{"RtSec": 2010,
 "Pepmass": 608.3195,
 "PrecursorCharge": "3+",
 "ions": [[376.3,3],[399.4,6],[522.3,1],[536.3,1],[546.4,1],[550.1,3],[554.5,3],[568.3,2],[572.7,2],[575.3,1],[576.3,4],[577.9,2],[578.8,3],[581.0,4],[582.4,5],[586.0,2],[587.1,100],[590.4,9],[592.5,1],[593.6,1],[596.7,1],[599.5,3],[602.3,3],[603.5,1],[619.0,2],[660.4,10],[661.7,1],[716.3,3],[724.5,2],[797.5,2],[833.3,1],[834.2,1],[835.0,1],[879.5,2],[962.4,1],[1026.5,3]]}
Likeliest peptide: [TMT6plex]-ELDEYM[Oxidation]HGGK[Acetyl]K[TMT6plex]
Conf.: high, 99%
Alternative assignments: none
PTMs: a TMT 6/10/11-plex tag on the N-terminus, oxidation on M6, acetylation on K10 and a TMT 6/10/11-plex tag on K11 | Elemental formula: C74[13C]8H129N17[15N]2O25S | Monoisotopic mass: 1821.9337 Da | Share of listed intensity explained: 19% | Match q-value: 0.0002 | From protein: Phosphorylated adapter RNA export protein (PHAX, Q9H814) | Protein's organism: Homo sapiens | Neutral mass: 1821.937 Da | Residues whose order the peaks leave open: E1-E4, G8-K10
Matched peaks: 376.3 y1; 399.4 y5++; 554.5 y7++; 582.4 b7++; 660.4 y4; 716.3 b4; 797.5 y5; 879.5 b5; 1026.5 b6

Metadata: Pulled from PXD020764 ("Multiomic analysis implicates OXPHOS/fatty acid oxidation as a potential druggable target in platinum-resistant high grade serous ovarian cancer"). Sample organism: Homo sapiens. The digest was prepared with trypsin. Instrument and fragmentation method: Orbitrap Fusion, CID. Fragment m/z values are accurate only to about 0.5.